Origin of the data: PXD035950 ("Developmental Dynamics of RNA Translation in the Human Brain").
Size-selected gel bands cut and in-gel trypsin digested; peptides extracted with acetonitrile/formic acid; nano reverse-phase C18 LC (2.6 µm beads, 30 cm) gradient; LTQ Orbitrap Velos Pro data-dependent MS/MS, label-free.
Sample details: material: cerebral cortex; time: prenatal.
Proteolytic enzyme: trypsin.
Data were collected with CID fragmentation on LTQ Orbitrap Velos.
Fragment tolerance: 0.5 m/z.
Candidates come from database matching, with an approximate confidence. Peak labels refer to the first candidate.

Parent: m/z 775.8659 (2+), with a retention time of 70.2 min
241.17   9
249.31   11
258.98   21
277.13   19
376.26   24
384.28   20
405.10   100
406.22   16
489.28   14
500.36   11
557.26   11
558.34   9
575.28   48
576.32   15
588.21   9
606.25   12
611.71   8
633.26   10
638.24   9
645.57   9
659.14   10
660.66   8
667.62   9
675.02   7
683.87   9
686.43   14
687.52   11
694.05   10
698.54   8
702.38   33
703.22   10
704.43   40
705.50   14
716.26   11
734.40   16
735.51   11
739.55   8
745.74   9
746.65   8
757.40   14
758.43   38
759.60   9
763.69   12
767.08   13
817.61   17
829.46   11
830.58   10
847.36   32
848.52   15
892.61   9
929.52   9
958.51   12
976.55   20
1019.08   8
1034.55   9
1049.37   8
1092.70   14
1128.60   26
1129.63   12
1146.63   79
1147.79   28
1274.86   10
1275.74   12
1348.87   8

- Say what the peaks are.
  y2: 277.13
y3: 405.10
y5: 575.28
y6: 704.43
y7: 817.61
y9: 1092.70
y10++: 611.71
b5: 606.25
b6: 734.40
b7: 847.36
b8: 976.55
b10: 1146.63
b11: 1274.86
b12++: 702.38
y4-H2O: 500.36
y6-H2O: 686.43
b5-H2O: 588.21
b7-H2O: 829.46
b8-H2O: 958.51
b10-H2O: 1128.60
parent-H2O++: 767.08
y3 iso1: 406.22
y5 iso1: 576.32
y6 iso1: 705.50
b7 iso1: 848.52
b10 iso1: 1147.79

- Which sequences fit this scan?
  TDLEM[+15.9949]QIEGLKEE
Confidence: almost certain
Other contenders: none in contention

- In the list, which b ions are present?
  b5, b6, b7, b8, b10, b11 and b12.

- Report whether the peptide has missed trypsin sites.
  The missed-cleavage count is 1, with no cut after K11.

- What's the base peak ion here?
  m/z 405.10 corresponds to y3, i.e. the last 3 residues (KEE), charge 1+.

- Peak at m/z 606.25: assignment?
  m/z 606.25: b5, the first 5 residues (TDLEM), charge 1+.